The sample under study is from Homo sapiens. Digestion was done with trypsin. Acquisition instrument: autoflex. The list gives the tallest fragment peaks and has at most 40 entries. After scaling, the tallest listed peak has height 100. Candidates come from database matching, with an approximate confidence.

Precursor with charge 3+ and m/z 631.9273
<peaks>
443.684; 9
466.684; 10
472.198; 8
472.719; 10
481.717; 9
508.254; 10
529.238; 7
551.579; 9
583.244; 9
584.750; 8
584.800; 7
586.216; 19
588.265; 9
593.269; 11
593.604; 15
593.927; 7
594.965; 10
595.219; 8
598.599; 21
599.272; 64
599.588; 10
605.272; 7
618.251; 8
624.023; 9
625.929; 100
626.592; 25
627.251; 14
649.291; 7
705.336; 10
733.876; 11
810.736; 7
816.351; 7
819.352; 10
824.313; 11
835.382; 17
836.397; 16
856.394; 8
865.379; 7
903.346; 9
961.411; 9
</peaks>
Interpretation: EQDRVHS(+79.97)PC(+57.02)PTSGSEK (probable)
PTMs: phosphorylation on S7 and carbamidomethylation on C9; Molecular formula: C72H117N24O32PS; Theoretical neutral mass: 1892.7724 Da; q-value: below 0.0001; Source protein: RNA-binding region-containing protein 3 (RNPC3, Q96LT9); Taxon: Homo sapiens; Precursor neutral mass: 1892.760 Da; Residues whose order the peaks leave open: E1-R4, V5-S7, P10-K16
Peak labels: 705.336 y7 | 865.379 y8 | 481.717 y9^2 | 529.238 b4 | 466.684 b7^2 | 595.219 b9^2 | 472.719 y9-18^2 | 584.750 y11-98^2 | 586.216 b9-18^2 | 599.272 precursor-98^3 | 625.929 precursor-18^3